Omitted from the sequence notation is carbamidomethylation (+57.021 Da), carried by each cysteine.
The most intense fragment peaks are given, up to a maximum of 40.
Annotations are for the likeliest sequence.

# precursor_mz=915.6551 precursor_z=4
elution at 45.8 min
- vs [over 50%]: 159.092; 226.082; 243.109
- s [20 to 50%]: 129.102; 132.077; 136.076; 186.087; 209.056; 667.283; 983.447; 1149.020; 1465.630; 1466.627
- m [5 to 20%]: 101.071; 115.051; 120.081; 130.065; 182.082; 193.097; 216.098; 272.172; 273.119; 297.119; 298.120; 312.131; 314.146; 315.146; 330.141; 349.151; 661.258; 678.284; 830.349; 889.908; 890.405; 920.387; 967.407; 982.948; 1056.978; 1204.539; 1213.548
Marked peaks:
  182.082 y1 +Y
  667.283 y5
  830.349 y6 +Y
  967.407 y7 +H
  1465.630 y11
  889.908 y14++ +GQK
  982.948 y15++ +W
  1149.020 y18++ +GQF
  243.109 b2 +NQ
  330.141 b3 +S
  678.284 b6 +QGY
  920.387 b8 +NQ
  1204.539 y19-NH3++
  226.082 b2-NH3
  312.131 b3-H2O
  661.258 b6-NH3
  186.087 int QG
  216.098 int QS
  273.119 int SQG
  314.146 int QQG
  315.146 int QW
  349.151 int QGY
  101.071 imm Q
  120.081 imm F
  136.076 imm Y
  159.092 imm W
  890.405 y14++ 13C
  983.447 y15++ 13C
  1466.627 y11 13C
Likeliest peptide: NQSQGYNQWQQGQFWGQKPWSQHYHQGYY selected as M+1
Estimated confidence: 0.50
Other possibilities: NQSQGYNQWQQ(deam)GQFWGQKPWSQHYHQGYY (confidence 0.25); NQSQGYNQWQ(deam)QGQFWGQKPWSQHYHQGYY (confidence 0.05)
Precursor neutral mass: 3658.591 Da (M+1 peak)

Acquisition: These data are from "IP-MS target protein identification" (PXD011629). The protein sample was treated with trypsin for digestion. Method used for fragmentation: HCD.